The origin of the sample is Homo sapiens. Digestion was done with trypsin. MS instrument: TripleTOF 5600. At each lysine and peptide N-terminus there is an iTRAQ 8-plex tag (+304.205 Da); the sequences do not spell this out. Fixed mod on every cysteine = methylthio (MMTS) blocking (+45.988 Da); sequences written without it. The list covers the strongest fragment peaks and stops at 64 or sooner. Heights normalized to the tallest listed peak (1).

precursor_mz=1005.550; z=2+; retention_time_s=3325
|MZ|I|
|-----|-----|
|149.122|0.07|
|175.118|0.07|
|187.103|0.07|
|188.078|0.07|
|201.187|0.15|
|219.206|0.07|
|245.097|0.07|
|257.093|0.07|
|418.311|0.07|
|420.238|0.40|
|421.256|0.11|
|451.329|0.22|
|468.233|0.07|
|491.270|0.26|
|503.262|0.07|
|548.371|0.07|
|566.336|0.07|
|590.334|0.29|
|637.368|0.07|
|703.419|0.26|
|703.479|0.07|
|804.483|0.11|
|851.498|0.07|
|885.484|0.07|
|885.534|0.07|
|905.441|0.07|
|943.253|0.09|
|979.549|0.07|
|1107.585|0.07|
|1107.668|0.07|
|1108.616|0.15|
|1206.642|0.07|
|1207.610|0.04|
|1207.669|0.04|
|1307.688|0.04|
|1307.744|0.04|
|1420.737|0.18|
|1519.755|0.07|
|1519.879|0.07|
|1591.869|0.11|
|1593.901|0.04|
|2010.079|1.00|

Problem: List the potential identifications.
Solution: DAVITVPVFFNQAER
Confidence: 99%
Runners-up: none close

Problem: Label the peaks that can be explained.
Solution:
- y(1), 175.118
- b(1), 420.238
- b(2), 491.270
- y(4), 503.262
- b(3), 590.334
- b(4), 703.419
- b(5), 804.483
- b(6)-H2O, 885.534
- y(10), 1206.642
- y(11), 1307.688
- y(12), 1420.737
- p, 2010.079

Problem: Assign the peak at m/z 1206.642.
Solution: The ion y(10) accounts for m/z 1206.642: the last 10 residues (VPVFFNQAER), charge 1+.

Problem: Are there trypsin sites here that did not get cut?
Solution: The peptide contains none.